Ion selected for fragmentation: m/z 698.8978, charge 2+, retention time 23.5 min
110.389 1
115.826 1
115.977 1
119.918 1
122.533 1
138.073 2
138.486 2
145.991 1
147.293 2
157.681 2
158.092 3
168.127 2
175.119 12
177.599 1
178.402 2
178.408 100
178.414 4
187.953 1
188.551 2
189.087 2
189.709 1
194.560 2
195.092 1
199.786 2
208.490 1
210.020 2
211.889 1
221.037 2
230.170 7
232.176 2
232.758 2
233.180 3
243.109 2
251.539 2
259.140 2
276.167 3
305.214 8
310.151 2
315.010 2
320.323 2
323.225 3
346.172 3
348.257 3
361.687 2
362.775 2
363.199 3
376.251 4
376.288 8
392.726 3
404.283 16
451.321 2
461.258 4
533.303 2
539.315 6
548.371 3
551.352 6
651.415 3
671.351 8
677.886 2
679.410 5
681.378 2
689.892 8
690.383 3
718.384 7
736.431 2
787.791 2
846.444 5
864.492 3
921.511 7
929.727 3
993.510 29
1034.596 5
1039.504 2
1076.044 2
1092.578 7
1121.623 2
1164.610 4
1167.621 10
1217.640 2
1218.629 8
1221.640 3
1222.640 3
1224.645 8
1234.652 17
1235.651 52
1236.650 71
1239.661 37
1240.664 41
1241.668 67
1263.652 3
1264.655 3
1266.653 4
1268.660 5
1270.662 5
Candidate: (+304.21)-VFQGQGLSTR (prob. 99%)
Chemical formula: C55[13C]7H102N16[15N]2O18
Theoretical neutral mass: 1395.7795 Da
Bond coverage: 9 of 9
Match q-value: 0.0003
From protein: Adhesion G protein-coupled receptor E5 (ADGRE5, P48960)
Organism: Homo sapiens
Observed mass: 1395.781 Da
Peak identities:
175.119,y(1)
276.167,y(2)
363.199,y(3)
533.303,y(5)
718.384,y(7)
846.444,y(8)
993.510,y(9)
404.283,b(1)
551.352,b(2)
679.410,b(3)
736.431,b(4)
864.492,b(5)
921.511,b(6)
1034.596,b(7)
1121.623,b(8)
158.092,y(1)-NH3
259.140,y(2)-NH3
346.172,y(3)-NH3
376.288,a(1)
651.415,a(3)
689.892,precursor-H2O++
690.383,precursor-NH3++
305.214,cleaved tag

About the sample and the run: Sample source (organism): Homo sapiens. Conditions of this sample: strain: HCT116; material: cell lysate; extract: soluble fraction after 48-58 °C heat gradient; multiplexed treatments: water control, O-acetyl-ADP-ribose, ADP-ribose, nicotinamide, NAD, AMP (1 mM each). The proteins were cleaved with trypsin. Spectra from Orbitrap Fusion Lumos, fragmentation method HCD.